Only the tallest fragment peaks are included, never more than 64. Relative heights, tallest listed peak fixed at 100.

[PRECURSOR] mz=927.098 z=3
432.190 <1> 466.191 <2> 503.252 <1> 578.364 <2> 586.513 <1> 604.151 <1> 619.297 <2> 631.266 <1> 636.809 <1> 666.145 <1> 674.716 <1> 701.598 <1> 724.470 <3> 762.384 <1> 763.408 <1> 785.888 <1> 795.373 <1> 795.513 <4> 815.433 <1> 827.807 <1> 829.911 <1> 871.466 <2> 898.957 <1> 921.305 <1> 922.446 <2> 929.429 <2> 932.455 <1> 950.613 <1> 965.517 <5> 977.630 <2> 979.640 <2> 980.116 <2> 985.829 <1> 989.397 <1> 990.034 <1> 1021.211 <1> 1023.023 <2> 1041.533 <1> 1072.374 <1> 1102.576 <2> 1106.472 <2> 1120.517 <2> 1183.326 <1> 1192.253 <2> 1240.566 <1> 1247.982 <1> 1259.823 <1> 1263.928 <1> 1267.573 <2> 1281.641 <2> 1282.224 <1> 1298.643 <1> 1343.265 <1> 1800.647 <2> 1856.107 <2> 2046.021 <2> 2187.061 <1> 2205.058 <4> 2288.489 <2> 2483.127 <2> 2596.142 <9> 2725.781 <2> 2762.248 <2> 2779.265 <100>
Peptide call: LADC[Carbamidomethyl]DC[Carbamidomethyl]DGMLDEEEFALAKHLIK[hydroxyisobutyryl]
Probability correct: 0.20
Also possible: LADC[Carbamidomethyl]DC[Carbamidomethyl]DGMLDEEEFALAK[hydroxyisobutyryl]HLIK - 0.20
Positional isomers that this scan does not fully resolve.
Identified fragments under the best match:
432.190 <1>(n/a) 466.191 <2>(n/a) 503.252 <1>(n/a) 578.364 <2>(n/a) 586.513 <1>(n/a) 604.151 <1>(n/a) 619.297 <2>(n/a) 631.266 <1>(n/a) 636.809 <1>(n/a) 666.145 <1>(n/a) 674.716 <1>(n/a) 701.598 <1>(n/a) 724.470 <3>(y5) 762.384 <1>(n/a) 763.408 <1>(n/a) 785.888 <1>(n/a) 795.373 <1>(n/a) 795.513 <4>(y6) 815.433 <1>(n/a) 827.807 <1>(n/a) 829.911 <1>(n/a) 871.466 <2>(y14++) 898.957 <1>(n/a) 921.305 <1>(n/a) 922.446 <2>(n/a) 929.429 <2>(n/a) 932.455 <1>(n/a) 950.613 <1>(n/a) 965.517 <5>(y16++) 977.630 <2>(n/a) 979.640 <2>(y8) 980.116 <2>(n/a) 985.829 <1>(n/a) 989.397 <1>(n/a) 990.034 <1>(n/a) 1021.211 <1>(n/a) 1023.023 <2>(y17++) 1041.533 <1>(n/a) 1072.374 <1>(n/a) 1102.576 <2>(n/a) 1106.472 <2>(n/a) 1120.517 <2>(n/a) 1183.326 <1>(n/a) 1192.253 <2>(n/a) 1240.566 <1>(y20++) 1247.982 <1>(n/a) 1259.823 <1>(n/a) 1263.928 <1>(n/a) 1267.573 <2>(n/a) 1281.641 <2>(n/a) 1282.224 <1>(n/a) 1298.643 <1>(n/a) 1343.265 <1>(n/a) 1800.647 <2>(b15) 1856.107 <2>(n/a) 2046.021 <2>(n/a) 2187.061 <1>(y18-H2O) 2205.058 <4>(y18) 2288.489 <2>(n/a) 2483.127 <2>(n/a) 2596.142 <9>(n/a) 2725.781 <2>(n/a) 2762.248 <2>(n/a) 2779.265 <100>(precursor)

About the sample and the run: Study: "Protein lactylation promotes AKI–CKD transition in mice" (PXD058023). The sample analysed here came from Mus musculus. Sample details: material: kidney. Proteolytic enzyme: trypsin. Instrument | timsTOF Pro. Charge deconvolution was applied to those fragments whose charge was readable.